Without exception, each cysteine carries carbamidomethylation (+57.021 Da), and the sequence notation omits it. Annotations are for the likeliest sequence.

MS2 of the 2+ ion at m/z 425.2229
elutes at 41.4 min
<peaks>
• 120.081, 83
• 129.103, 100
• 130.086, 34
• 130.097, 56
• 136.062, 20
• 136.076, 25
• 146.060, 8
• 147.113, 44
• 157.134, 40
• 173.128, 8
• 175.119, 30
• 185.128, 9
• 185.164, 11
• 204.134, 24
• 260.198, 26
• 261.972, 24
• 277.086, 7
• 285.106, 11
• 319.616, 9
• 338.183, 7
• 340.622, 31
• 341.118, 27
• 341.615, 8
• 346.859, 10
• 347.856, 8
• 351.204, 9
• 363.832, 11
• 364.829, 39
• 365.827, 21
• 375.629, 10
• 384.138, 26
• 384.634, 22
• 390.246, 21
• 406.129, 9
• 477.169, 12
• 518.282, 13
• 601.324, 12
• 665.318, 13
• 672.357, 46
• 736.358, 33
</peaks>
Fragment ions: y1 = 147.113, y2 = 260.198, y4 = 518.282, y5 = 665.318, y6 = 736.358, b2 = 185.128, y1-18 = 129.103, y1-17 = 130.086, y5-64 = 601.324, y6-64 = 672.357, a2 = 157.134, internal M[+15.9949]EE = 406.129, internal AM[+15.9949]EE = 477.169
ID: LAM[+15.9949]EEIK
Est. probability: 99%
Modified residues: oxidation on M3 | Precursor mass error: -0.1 ppm | Cleavages seen: 5 of 6 | Residues the ladder does not order: none

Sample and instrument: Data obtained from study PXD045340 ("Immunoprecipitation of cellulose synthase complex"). The analysed material came from Arabidopsis thaliana. Cleaved with trypsin. For these measurements the instrument was Q Exactive and fragmentation was done by HCD.